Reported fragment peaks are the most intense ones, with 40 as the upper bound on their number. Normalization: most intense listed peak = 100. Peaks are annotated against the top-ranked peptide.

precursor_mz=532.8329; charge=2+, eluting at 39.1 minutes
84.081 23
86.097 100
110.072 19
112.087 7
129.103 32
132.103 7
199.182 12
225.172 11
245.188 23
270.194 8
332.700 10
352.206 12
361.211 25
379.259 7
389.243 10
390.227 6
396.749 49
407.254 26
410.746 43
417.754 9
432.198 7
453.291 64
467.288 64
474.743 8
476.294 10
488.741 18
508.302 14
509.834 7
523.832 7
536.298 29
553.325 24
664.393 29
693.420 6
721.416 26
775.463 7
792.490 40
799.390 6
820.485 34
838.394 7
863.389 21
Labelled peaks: 132.103 -> y1 +L | 245.188 -> y2 +L | 270.194 -> b2 +RL | 407.254 -> b3 +H | 536.298 -> b4 +E | 664.393 -> b5 +K | 332.700 -> b5²⁺ | 721.416 -> b6 +G | 361.211 -> b6²⁺ | 820.485 -> b7 +V | 410.746 -> b7²⁺ | 467.288 -> b8²⁺ +L | 389.243 -> b3-H2O | 390.227 -> b3-NH3 | 352.206 -> b6-H2O²⁺ | 379.259 -> a3 | 508.302 -> a4 | 693.420 -> a6 | 792.490 -> a7 | 523.832 -> precursor-H2O²⁺ | 84.081 -> imm K-NH3 | 86.097 -> imm L/I | 110.072 -> imm H | 112.087 -> imm R-NH3
Matches:
- RLHEKGVLL 0.99
PTMs: none; Monoisotopic mass: 1063.6502 Da; Intensity explained: 66%; Backbone bonds with an ion: 7 of 8; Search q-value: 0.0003; Observed mass: 1063.651 Da

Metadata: The biological material was derived from Homo sapiens. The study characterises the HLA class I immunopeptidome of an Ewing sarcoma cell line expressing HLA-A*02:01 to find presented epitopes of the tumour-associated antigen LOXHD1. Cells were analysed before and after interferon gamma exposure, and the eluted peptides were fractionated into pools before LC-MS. Recorded for this sample: run type: fraction series; strain: SK-N-MC expressing HLA-A*02:01; material: cells; health: Ewing sarcoma; treatment: interferon gamma; dose: 100 IU/mL; time: 24 h; extract: HLA class I peptides (bb7.2 immunoprecipitation); fraction: 9. The peptides went into the measurement without being digested by a protease. Recorded with HCD fragmentation (instrument: Orbitrap Fusion).